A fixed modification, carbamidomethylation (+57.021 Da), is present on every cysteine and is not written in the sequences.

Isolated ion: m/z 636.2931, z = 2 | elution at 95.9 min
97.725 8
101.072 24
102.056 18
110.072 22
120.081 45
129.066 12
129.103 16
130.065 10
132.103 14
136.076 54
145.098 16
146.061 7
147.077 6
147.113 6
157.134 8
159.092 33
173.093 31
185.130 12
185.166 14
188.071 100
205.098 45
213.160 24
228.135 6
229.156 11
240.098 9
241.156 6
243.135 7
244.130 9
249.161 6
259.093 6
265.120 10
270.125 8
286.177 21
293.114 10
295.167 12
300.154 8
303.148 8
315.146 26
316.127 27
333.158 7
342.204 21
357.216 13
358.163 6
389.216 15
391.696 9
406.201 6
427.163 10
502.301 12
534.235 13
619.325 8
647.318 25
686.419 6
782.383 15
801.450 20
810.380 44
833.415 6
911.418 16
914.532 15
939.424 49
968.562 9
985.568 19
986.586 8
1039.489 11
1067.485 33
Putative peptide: FDRDIYEQW (very high)
Error: +7.7 ppm
Bond coverage: 5 of 8
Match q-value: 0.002
From protein: 60S ribosomal protein L10 (NEMVEDRAFT_v1g178746, A7RJH6)
Position in protein: 176-184
Termini: one end was not made by the enzyme
Stretches of unproven order: F1-D4
Fragment matches:
- y1, 205.10
- y2, 333.16
- b4, 534.24
- b5, 647.32
- b6, 810.38
- b7, 939.42
- b8, 1067.49
- y2-H2O, 315.15
- y2-NH3, 316.13
- a5, 619.33
- a6, 782.38
- a8, 1039.49
- int. IYE, 406.20
- immonium Q, 101.07
- immonium E, 102.06
- immonium F, 120.08
- immonium Y, 136.08
- immonium W, 159.09

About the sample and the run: Organism of origin: Nematostella vectensis. Recorded for this sample: material: whole polyps (3 females pooled); strain: North Carolina population; treatment: control (20 °C, normal conditions). Enzyme used for proteolysis: trypsin. Fragmentation was carried out by HCD, with Q Exactive as the instrument.